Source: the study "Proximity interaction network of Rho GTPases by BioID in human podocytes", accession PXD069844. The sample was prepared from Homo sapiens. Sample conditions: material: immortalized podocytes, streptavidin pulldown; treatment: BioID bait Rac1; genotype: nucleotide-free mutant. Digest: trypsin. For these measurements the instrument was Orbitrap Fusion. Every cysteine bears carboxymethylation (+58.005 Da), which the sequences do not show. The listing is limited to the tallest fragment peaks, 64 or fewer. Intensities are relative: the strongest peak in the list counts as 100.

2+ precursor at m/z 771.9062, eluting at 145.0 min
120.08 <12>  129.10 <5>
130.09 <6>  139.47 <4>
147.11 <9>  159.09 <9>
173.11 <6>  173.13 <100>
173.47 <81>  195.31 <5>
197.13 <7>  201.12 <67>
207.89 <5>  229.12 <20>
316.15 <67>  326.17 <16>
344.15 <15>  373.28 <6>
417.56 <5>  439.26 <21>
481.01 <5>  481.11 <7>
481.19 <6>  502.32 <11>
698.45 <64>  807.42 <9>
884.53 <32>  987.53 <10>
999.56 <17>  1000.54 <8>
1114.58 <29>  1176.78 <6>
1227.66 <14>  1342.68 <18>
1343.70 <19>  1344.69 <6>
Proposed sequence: SLDLDDWPVELIK - 99%
Mods: none
Calculated mass: 1541.7977 Da
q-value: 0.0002
Protein: Arf-GAP with GTPase, ANK repeat and PH domain-containing protein 1 (AGAP1, Q9UPQ3)
Neutral mass: 1541.798 Da
Peak assignments:
- a2, 173.13
- b2, 201.12
- b3, 316.15
- y6, 698.45
- y7, 884.53
- y9, 1114.58
- int PVEL, 439.26
- int LD, 229.12
- y11, 1342.68
- y8, 999.56
- int PVE, 326.17
- int DLD, 344.15
- y10, 1227.66
- y4, 502.32
- y1, 147.11
- immonium W, 159.09
- int PV, 197.13
- y3, 373.28
- y1-NH3, 130.09
- y1-H2O, 129.10